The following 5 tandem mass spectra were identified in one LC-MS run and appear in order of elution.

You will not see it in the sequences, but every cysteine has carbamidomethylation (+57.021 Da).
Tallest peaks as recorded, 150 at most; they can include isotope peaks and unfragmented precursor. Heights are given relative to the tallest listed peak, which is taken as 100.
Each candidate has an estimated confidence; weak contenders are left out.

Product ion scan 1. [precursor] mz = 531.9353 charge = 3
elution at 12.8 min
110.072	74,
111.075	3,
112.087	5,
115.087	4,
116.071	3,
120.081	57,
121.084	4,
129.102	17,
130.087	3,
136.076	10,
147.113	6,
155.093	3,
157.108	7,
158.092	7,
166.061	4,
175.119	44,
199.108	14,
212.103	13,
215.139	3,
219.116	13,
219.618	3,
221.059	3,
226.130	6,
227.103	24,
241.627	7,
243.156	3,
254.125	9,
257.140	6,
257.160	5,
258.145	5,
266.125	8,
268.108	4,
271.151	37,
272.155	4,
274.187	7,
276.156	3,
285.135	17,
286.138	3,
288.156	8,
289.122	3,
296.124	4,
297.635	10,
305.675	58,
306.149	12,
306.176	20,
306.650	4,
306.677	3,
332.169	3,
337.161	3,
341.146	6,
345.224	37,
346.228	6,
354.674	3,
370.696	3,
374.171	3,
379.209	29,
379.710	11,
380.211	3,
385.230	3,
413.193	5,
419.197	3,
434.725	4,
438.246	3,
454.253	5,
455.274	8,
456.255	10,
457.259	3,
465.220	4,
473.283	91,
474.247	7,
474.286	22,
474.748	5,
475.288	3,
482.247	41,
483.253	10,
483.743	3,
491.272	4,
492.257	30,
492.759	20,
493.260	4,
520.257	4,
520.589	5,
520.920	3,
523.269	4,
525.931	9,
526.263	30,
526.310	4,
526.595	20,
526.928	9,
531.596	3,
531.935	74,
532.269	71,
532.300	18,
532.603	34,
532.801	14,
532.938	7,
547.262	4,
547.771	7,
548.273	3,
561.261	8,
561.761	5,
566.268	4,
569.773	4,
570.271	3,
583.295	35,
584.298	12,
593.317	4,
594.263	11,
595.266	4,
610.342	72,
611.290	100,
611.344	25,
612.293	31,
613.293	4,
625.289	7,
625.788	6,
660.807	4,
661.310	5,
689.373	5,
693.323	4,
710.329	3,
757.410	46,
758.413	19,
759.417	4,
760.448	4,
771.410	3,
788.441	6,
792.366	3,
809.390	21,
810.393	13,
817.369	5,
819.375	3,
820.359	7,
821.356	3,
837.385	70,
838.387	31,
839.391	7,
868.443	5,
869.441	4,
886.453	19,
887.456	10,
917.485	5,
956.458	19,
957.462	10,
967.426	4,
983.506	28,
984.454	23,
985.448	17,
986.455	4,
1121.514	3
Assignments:
y1 +R	175.119
y2 +V	274.187
y3 +A	345.224
y4 +Q	473.283
y5 +H	610.342
y5^2+	305.675
y6 +F	757.410
y6^2+	379.209
y7 +E	886.453
y8 +P	983.506
y8^2+	492.257
b2 +RN	271.151
b4 +PN	482.247
b4^2+	241.627
b5 +E	611.290
b5^2+	306.149
b6^2+ +P	354.674
b7 +E	837.385
b7^2+	419.197
b8 +F	984.454
b9 +H	1121.514
b9^2+	561.261
b10^2+ +Q	625.289
b11^2+ +A	660.807
y1-H2O	157.108
y1-NH3	158.092
y2-NH3	257.160
y4-H2O	455.274
y4-NH3	456.255
y5-NH3	593.317
y6-NH3^2+	370.696
y7-H2O	868.443
y7-H2O^2+	434.725
y8-NH3^2+	483.743
y9-H2O^2+	547.771
b2-NH3	254.125
b4-NH3	465.220
b5-NH3	594.263
b5-NH3^2+	297.635
b7-H2O	819.375
b7-NH3	820.359
b8-NH3	967.426
a2	243.156
a4	454.253
a5	583.295
a7	809.390
a8	956.458
prec-H2O^3+	525.931
prec-NH3^3+	526.263
prec^3+	531.935
int. EP-CO	199.108
int. NP	212.103
int. EP	227.103
int. FH-CO	257.140
int. HQ	266.125
int. FH	285.135
int. HQA	337.161
int. PNE	341.146
int. PEF	374.171
int. FHQ	413.193
int. PEFHQA	710.329
H immonium	110.072
R-NH3 immonium	112.087
F immonium	120.081
H immonium isotope	111.075
F immonium isotope	121.084
b2 isotope	272.155
int. FH isotope	286.138
y5^2+ isotope	306.176
b5^2+ isotope	306.650
y5^2+ 2nd isotope	306.677
y3 isotope	346.228
y6^2+ isotope	379.710
y6^2+ 2nd isotope	380.211
y4-NH3 isotope	457.259
y4 isotope	474.286
y4 2nd isotope	475.288
b4 isotope	483.253
y8^2+ isotope	492.759
y8^2+ 2nd isotope	493.260
prec-NH3^3+ isotope	526.595
prec-NH3^3+ 2nd isotope	526.928
prec^3+ isotope	532.269
prec^3+ 2nd isotope	532.603
prec^3+ 3rd isotope	532.938
y9-H2O^2+ isotope	548.273
b9^2+ isotope	561.761
a5 isotope	584.298
b5-NH3 isotope	595.266
y5 isotope	611.344
b5 isotope	612.293
b5 2nd isotope	613.293
b10^2+ isotope	625.788
b11^2+ isotope	661.310
y6 isotope	758.413
y6 2nd isotope	759.417
a7 isotope	810.393
b7-NH3 isotope	821.356
b7 isotope	838.387
b7 2nd isotope	839.391
y7-H2O isotope	869.441
y7 isotope	887.456
a8 isotope	957.462
Putative peptide: RNPNEPEFHQAVR (confidence 99%)
Elemental formula: C68H104N24O21 | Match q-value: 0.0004 | Order not shown by the fragments: R1-N2, P3-N4

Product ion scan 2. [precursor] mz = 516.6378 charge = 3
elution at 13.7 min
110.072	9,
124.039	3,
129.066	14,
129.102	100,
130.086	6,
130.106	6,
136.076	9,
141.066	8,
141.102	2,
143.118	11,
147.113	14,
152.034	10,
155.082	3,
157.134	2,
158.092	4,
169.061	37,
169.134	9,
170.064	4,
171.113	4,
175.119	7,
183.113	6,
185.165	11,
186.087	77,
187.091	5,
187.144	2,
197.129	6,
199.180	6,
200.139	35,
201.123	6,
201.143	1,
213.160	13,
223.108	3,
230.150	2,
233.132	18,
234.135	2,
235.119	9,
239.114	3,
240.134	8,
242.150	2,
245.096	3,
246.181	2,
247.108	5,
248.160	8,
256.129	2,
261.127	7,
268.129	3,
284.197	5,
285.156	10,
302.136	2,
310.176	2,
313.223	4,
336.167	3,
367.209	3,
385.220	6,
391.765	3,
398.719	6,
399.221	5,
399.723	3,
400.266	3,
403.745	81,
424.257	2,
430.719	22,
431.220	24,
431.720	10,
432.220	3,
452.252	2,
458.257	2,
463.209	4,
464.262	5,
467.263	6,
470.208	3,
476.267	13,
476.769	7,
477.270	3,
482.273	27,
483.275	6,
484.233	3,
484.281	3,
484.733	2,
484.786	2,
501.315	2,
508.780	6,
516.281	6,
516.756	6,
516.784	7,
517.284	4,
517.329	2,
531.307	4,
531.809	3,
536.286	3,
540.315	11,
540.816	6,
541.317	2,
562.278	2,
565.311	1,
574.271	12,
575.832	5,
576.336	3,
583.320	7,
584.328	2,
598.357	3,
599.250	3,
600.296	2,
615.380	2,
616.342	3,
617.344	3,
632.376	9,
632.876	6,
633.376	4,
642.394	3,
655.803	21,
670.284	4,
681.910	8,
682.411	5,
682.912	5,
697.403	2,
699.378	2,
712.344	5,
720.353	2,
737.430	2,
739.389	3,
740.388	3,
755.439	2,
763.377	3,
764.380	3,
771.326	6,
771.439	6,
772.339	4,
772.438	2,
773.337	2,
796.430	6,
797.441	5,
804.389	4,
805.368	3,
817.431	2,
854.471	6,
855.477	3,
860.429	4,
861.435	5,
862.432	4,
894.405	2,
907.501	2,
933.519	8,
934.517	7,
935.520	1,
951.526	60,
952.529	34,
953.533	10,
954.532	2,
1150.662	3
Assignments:
y1 +K	147.113
y2 +T	248.160
y3 +H	385.220
y4 +P	482.273
y5 +T	583.320
y8 +GTI	854.471
y9 +P	951.526
y9^2+	476.267
y10^2+ +K	540.315
y11 +A	1150.662
y11^2+	575.832
y12^2+ +L	632.376
y13^2+ +V	681.910
b2 +GQ	186.087
b3 +V	285.156
y1-H2O	129.102
y1-NH3	130.086
y2-H2O	230.150
y3-H2O	367.209
y4-H2O	464.262
y5-H2O	565.311
y9-H2O	933.519
y9-H2O^2+	467.263
y10-H2O^2+	531.307
y14-NH3^2+	737.430
b2-NH3	169.061
b3-NH3	268.129
b5-NH3	452.252
a2	158.092
int. PGT	256.129
int. VLA	284.197
int. LAK	313.223
int. TPH	336.167
H immonium	110.072
y1-H2O isotope	130.106
b2-NH3 isotope	170.064
b2 isotope	187.091
y9^2+ isotope	476.769
y9^2+ 2nd isotope	477.270
y4 isotope	483.275
y4 2nd isotope	484.281
y10-H2O^2+ isotope	531.809
y10^2+ isotope	540.816
y10^2+ 2nd isotope	541.317
y11^2+ isotope	576.336
y5 isotope	584.328
y12^2+ isotope	632.876
y12^2+ 2nd isotope	633.376
y13^2+ isotope	682.411
y13^2+ 2nd isotope	682.912
y8 isotope	855.477
y9-H2O isotope	934.517
y9-H2O 2nd isotope	935.520
y9 isotope	952.529
y9 2nd isotope	953.533
y9 3rd isotope	954.532
Putative peptide: GQVLAKPGTITPHTK (confidence 99%)
Elemental formula: C69H118N20O20 | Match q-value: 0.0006 | Order not shown by the fragments: G1-Q2, G8-I10

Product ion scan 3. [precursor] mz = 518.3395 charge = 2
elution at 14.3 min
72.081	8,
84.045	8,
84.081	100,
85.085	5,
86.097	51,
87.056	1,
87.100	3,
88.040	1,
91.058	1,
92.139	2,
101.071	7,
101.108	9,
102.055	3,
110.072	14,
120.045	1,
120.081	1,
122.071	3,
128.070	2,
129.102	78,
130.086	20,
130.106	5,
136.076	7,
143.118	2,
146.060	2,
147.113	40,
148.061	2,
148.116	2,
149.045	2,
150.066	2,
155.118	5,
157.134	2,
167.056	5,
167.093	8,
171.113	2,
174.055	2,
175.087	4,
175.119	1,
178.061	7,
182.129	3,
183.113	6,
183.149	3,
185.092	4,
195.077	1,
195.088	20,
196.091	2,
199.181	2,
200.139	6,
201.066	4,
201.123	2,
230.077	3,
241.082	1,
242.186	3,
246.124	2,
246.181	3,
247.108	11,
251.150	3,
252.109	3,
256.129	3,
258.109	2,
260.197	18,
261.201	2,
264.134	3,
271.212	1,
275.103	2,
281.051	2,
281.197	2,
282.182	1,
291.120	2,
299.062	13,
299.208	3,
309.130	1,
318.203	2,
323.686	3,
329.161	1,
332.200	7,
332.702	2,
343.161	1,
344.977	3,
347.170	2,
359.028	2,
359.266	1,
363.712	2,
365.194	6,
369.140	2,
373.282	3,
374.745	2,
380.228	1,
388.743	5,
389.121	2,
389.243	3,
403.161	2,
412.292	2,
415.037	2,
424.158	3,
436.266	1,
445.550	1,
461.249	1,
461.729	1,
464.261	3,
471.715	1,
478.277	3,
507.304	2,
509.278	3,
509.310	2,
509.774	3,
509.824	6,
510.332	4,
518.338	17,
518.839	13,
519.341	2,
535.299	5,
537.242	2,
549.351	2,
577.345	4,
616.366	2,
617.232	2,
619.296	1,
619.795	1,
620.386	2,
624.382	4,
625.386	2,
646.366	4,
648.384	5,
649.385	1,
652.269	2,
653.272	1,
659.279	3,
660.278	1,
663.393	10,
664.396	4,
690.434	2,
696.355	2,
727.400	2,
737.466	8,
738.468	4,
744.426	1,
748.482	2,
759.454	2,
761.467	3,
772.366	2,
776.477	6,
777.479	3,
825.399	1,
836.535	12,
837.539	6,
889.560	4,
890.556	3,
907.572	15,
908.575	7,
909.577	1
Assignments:
y1 +K	147.113
y2 +L	260.197
y3 +I	373.282
y5 +NH	624.382
y6 +L	737.466
y7 +V	836.535
y8 +A	907.572
b2 +KA	200.139
b3 +V	299.208
b4 +L	412.292
b6 +NH	663.393
b6^2+	332.200
b7 +I	776.477
b7^2+	388.743
b8 +L	889.560
y1-H2O	129.102
y1-NH3	130.086
y2-H2O	242.186
b2-H2O	182.129
b2-NH3	183.113
b3-H2O	281.197
b3-NH3	282.182
b5-NH3	509.310
b6-NH3	646.366
b6-NH3^2+	323.686
b7-NH3	759.454
b7-NH3^2+	380.228
a1	101.108
a3	271.212
a7	748.482
prec-NH3^2+	509.824
prec^2+	518.338
int. LNH	365.194
int. VLNH	464.261
int. LNHI	478.277
V immonium	72.081
K-NH3 immonium	84.081
L/I immonium	86.097
N immonium	87.056
H immonium	110.072
K-NH3 immonium isotope	85.085
L/I immonium isotope	87.100
y1-H2O isotope	130.106
y1 isotope	148.116
y2 isotope	261.201
b6^2+ isotope	332.702
b7^2+ isotope	389.243
prec^2+ isotope	518.839
prec^2+ 2nd isotope	519.341
y5 isotope	625.386
b6 isotope	664.396
y6 isotope	738.468
b7 isotope	777.479
y7 isotope	837.539
b8 isotope	890.556
y8 isotope	908.575
y8 2nd isotope	909.577
Putative peptide: KAVLNHILK (confidence 99%)
Elemental formula: C48H86N14O11 | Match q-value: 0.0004 | Order not shown by the fragments: N5-H6

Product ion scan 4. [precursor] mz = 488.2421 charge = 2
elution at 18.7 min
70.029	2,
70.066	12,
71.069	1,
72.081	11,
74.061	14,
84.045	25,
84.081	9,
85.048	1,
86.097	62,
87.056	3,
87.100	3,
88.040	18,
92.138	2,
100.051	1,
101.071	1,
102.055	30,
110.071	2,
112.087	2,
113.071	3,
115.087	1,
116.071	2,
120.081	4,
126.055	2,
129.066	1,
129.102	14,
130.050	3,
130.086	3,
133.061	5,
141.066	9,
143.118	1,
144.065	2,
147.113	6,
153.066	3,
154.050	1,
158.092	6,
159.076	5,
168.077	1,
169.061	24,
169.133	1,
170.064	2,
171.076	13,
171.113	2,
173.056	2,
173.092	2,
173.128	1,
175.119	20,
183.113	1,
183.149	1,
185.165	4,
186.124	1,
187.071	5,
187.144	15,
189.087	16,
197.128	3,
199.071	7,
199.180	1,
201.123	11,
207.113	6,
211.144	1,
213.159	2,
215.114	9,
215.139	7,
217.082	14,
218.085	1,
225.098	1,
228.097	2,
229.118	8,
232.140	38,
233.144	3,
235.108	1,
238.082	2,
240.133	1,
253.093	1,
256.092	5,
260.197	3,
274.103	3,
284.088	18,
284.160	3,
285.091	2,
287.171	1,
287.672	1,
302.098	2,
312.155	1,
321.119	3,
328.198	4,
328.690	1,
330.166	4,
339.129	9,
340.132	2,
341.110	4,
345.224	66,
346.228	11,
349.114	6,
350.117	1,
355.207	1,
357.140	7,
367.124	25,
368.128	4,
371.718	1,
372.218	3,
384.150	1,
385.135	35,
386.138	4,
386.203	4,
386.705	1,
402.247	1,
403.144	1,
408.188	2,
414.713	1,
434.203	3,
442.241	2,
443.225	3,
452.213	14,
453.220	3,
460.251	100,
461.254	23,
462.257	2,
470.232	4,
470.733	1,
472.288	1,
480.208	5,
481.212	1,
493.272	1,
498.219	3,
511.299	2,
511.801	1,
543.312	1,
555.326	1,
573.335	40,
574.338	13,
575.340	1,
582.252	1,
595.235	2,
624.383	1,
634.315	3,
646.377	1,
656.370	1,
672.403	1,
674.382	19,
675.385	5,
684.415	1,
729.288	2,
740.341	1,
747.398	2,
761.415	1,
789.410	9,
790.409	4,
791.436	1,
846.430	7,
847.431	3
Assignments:
y1 +R	175.119
y2 +G	232.140
y3 +L	345.224
y4 +D	460.251
y5 +L	573.335
y5^2+	287.171
y6 +T	674.382
y7 +D	789.410
y8 +G	846.430
b2 +EG	187.071
b3 +D	302.098
b4 +T	403.144
y1-NH3	158.092
y2-NH3	215.114
y3-NH3	328.198
y4-H2O	442.241
y4-NH3	443.225
y5-H2O	555.326
y6-H2O	656.370
y6-H2O^2+	328.690
y7-H2O^2+	386.203
y8-H2O^2+	414.713
b2-H2O	169.061
b3-H2O	284.088
b4-H2O	385.135
b5-H2O	498.219
a1	102.055
a2	159.076
a3	274.103
int. LG-CO	143.118
int. LG	171.113
int. GD	173.056
int. TL-CO	187.144
int. DT-CO	189.087
int. TL-H2O	197.128
int. DT-H2O	199.071
int. LD-CO	201.123
int. TL	215.139
int. DT	217.082
int. LD	229.118
int. DTL-H2O	312.155
int. DTL	330.166
T immonium	74.061
E-H2O immonium	84.045
L/I immonium	86.097
D immonium	88.040
R-NH3 immonium	112.087
E-H2O immonium isotope	85.048
L/I immonium isotope	87.100
b2-H2O isotope	170.064
int. DT isotope	218.085
y2 isotope	233.144
b3-H2O isotope	285.091
y3 isotope	346.228
b4-H2O isotope	386.138
y7-H2O^2+ isotope	386.705
y4 isotope	461.254
y4 2nd isotope	462.257
y5 isotope	574.338
y5 2nd isotope	575.340
y6 isotope	675.385
y7 isotope	790.409
y8 isotope	847.431
Putative peptide: EGDTLDLGR (confidence 99%)
Elemental formula: C39H66N12O17 | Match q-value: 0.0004 | Order not shown by the fragments: none

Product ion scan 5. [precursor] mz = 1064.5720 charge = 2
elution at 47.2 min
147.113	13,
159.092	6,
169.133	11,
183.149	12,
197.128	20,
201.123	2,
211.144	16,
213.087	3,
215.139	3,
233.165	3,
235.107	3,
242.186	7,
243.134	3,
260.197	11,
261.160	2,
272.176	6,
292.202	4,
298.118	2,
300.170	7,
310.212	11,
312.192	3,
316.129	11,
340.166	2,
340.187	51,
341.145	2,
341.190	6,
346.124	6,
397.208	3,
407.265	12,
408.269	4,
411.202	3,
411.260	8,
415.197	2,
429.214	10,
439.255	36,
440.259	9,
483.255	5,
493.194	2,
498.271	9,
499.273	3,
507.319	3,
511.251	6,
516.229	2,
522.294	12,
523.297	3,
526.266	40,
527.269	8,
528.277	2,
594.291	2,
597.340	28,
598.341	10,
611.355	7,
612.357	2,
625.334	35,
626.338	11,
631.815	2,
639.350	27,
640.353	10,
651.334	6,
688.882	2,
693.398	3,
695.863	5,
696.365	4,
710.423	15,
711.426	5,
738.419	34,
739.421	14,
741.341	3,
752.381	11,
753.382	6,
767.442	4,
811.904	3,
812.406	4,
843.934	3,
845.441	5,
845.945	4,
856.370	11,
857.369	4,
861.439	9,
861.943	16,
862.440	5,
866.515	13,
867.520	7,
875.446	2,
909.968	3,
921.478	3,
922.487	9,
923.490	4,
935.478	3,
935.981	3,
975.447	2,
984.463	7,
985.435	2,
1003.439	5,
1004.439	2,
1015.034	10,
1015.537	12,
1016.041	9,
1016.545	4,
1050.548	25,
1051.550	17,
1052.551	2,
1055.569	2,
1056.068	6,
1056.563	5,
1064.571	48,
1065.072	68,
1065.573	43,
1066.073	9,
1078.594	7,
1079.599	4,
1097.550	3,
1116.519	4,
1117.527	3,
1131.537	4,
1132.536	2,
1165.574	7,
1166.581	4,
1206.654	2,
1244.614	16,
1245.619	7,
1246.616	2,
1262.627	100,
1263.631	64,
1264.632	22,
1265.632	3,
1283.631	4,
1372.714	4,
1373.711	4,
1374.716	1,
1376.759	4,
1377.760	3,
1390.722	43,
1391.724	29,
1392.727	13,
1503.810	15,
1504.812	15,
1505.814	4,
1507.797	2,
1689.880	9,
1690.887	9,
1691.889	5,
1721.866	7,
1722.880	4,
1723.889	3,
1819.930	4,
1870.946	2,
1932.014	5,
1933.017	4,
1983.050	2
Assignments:
y1 +K	147.113
y2 +I	260.197
y3 +F	407.265
y4 +D	522.294
y5 +E	651.334
y6 +T	752.381
y8 +GL	922.487
y10 +GA	1050.548
y11 +D	1165.574
y12 +P	1262.627
y12^2+	631.815
y13 +K	1390.722
y13^2+	695.863
y14 +I	1503.810
y15 +W	1689.880
y15^2+	845.441
y16^2+ +E	909.968
y17 +L	1932.014
y18^2+ +P	1015.034
b2 +VP	197.128
b3 +L	310.212
b4 +E	439.255
b5 +W	625.334
b6 +I	738.419
b7 +K	866.515
b9 +PD	1078.594
b11 +GA	1206.654
b13 +GL	1376.759
b13^2+	688.882
b16 +TED	1721.866
b16^2+	861.439
y2-H2O	242.186
y12-H2O	1244.614
y13-H2O	1372.714
b3-H2O	292.202
a2	169.133
a4	411.260
a5	597.340
a6	710.423
prec-H2O^2+	1055.569
prec^2+	1064.571
int. PL-CO	183.149
int. PL	211.144
int. PD	213.087
int. LT	215.139
int. FI-CO	233.165
int. LE	243.134
int. FI	261.160
int. WI-CO	272.176
int. EW-H2O	298.118
int. WI	300.170
int. EW	316.129
int. PLE	340.187
int. PDGA	341.145
int. TED	346.124
int. LEW-H2O	411.202
int. LEW	429.214
int. TEDF	493.194
int. PDGAGL	511.251
int. PLEW	526.266
int. PLEWI	639.350
int. PLEWIK	767.442
W immonium	159.092
int. PLE isotope	341.190
y3 isotope	408.269
b4 isotope	440.259
y4 isotope	523.297
int. PLEW isotope	527.269
a5 isotope	598.341
b5 isotope	626.338
int. PLEWI isotope	640.353
y13^2+ isotope	696.365
a6 isotope	711.426
b6 isotope	739.421
y6 isotope	753.382
y15^2+ isotope	845.945
b16^2+ isotope	861.943
b16^2+ 2nd isotope	862.440
b7 isotope	867.520
y8 isotope	923.490
y18^2+ isotope	1015.537
y18^2+ 2nd isotope	1016.041
y18^2+ 3rd isotope	1016.545
y10 isotope	1051.550
y10 2nd isotope	1052.551
prec^2+ isotope	1065.072
prec^2+ 2nd isotope	1065.573
prec^2+ 3rd isotope	1066.073
b9 isotope	1079.599
y11 isotope	1166.581
y12-H2O isotope	1245.619
y12-H2O 2nd isotope	1246.616
y12 isotope	1263.631
y12 2nd isotope	1264.632
y12 3rd isotope	1265.632
y13-H2O isotope	1373.711
y13-H2O 2nd isotope	1374.716
b13 isotope	1377.760
y13 isotope	1391.724
y13 2nd isotope	1392.727
y14 isotope	1504.812
y14 2nd isotope	1505.814
y15 isotope	1690.887
y15 2nd isotope	1691.889
b16 isotope	1722.880
b16 2nd isotope	1723.889
y17 isotope	1933.017
Putative peptide: VPLEWIKPDGAGLTEDFIK (confidence 99%)
Elemental formula: C100H154N22O29 | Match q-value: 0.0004 | Order not shown by the fragments: G10-A11, G12-L13

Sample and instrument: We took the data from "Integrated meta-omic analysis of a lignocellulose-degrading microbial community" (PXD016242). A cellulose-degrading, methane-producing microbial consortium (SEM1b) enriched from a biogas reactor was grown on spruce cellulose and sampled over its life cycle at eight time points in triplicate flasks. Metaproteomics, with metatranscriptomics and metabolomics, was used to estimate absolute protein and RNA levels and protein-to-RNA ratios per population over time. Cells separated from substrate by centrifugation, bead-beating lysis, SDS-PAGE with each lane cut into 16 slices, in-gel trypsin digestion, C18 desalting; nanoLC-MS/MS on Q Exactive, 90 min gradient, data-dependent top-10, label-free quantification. Conditions of this sample: organism: SEM1b microbial consortium (Ruminiclostridium thermocellum, Coprothermobacter proteolyticus, Methanothermobacter thermautotrophicus and others); material: cells from culture; medium: spruce cellulose medium; time: 38 h. Proteolysis was carried out with trypsin. Which instrument and fragmentation? Q Exactive and HCD.